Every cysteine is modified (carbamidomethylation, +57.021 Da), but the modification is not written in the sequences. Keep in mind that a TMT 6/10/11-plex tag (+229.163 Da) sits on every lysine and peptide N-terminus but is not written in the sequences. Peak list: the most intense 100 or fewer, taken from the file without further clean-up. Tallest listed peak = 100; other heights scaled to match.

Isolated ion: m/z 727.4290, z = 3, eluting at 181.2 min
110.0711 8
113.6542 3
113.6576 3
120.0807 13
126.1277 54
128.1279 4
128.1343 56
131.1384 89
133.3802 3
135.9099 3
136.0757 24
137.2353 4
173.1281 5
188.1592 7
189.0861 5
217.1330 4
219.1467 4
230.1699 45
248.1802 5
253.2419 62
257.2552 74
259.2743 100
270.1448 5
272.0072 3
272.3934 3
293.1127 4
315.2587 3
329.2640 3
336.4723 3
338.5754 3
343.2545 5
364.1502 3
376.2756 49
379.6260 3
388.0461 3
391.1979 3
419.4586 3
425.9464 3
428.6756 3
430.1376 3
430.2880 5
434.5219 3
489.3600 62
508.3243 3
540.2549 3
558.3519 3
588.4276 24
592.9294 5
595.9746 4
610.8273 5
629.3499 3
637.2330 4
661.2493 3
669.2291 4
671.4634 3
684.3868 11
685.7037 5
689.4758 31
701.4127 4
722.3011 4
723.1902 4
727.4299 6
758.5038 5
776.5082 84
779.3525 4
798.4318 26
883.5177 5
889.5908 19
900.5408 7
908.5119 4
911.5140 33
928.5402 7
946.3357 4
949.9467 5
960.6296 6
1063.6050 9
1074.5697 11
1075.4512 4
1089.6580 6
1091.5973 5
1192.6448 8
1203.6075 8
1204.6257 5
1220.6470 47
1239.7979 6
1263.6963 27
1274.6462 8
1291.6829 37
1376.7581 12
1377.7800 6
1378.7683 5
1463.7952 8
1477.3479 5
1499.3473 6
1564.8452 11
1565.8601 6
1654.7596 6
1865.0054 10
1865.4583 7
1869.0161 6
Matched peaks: 376.2756 y1 | 489.3600 y2 | 588.4276 y3 | 689.4758 y4 | 776.5082 y5 | 889.5908 y6 | 960.6296 y7 | 343.2545 b1 | 430.2880 b2 | 701.4127 b4 | 928.5402 b6 | 1091.5973 b7 | 1220.6470 b8 | 610.8273 b8 2+ | 1291.6829 b9 | 671.4634 y4-H2O | 758.5038 y5-H2O | 684.3868 b4-NH3 | 798.4318 b5-NH3 | 911.5140 b6-NH3 | 1074.5697 b7-NH3 | 1274.6462 b9-NH3 | 315.2587 a1 | 900.5408 a6 | 1063.6050 a7 | 1192.6448 a8 | 1263.6963 a9 | 727.4299 precursor 3+ | 189.0861 ST internal | 293.1127 YE internal | 364.1502 YEA internal | 391.1979 NLY internal | 136.0757 Imm-Y | 230.1699 intact tag | 126.1277 reporter | 128.1279 reporter | 128.1343 reporter | 131.1384 reporter
Interpretation: ISRDNLYEAISTVLK 99%
PTMs: only the fixed ones | Molecular formula: C92[13C]8H168N22[15N]2O29 | Calculated mass: 2179.2618 Da | Precursor error: +1.5 ppm | Share of listed intensity explained: 61% | Bond coverage: 12 of 14 | From protein: Large ribosomal subunit protein uL1 (MGAL_10B054213, A0A8B6CGB4) | Position in protein: 175-189 | Organism: Mytilus galloprovincialis | Precursor neutral mass: 2179.265 Da | Order not shown by the fragments: R3-D4, N5-L6

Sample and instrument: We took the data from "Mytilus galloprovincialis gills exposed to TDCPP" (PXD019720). Sample source (organism): Mytilus galloprovincialis. Digestion protease: trypsin. The experiment used LTQ Orbitrap Elite as its mass spectrometer.